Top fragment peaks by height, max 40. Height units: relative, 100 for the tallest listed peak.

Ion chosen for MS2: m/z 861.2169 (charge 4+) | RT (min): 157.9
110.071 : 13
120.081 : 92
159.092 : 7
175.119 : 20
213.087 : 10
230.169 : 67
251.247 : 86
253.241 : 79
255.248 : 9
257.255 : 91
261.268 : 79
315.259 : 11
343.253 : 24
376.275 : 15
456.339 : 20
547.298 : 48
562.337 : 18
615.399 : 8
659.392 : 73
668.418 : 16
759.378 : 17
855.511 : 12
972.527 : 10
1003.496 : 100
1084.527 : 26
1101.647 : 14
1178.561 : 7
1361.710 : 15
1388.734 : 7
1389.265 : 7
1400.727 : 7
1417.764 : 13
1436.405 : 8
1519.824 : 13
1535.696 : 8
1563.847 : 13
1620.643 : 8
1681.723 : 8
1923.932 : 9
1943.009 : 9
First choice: (+229.16)-LK(+229.16)EGTNTVFDC(+57.02)TVTGK(+229.16)PFPDVSWR [90%]
Elemental formula: C147[13C]12H248N35[15N]3O44S | Theoretical neutral mass: 3440.8371 Da | Error: +0.4 ppm | Cleavages seen: 7 of 23 | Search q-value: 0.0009 | Protein match: Titin (MGAL_10B059352, A0A8B6G044) | Location: 2036-2059 | Observed mass: 3440.838 Da
Annotation:
* 175.119 = y1
* 547.298 = y4
* 759.378 = y6
* 1003.496 = y8
* 1417.764 = y10
* 343.253 = b1
* 1101.647 = b6
* 315.259 = a1
* 615.399 = internal VTGK(+229.16)
* 120.081 = F immonium
* 159.092 = W immonium
* 230.169 = intact tag

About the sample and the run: The sample material stems from Mytilus galloprovincialis. The sample: run type: fraction series; material: gills; mixed conditions: control, solvent control (acetone) and TDCPP 10 µg/L at 7 and 28 days; extract: high pH reversed-phase peptide fraction; fraction: fraction 7. Protein cleavage by trypsin. The measurements were made on LTQ Orbitrap Elite.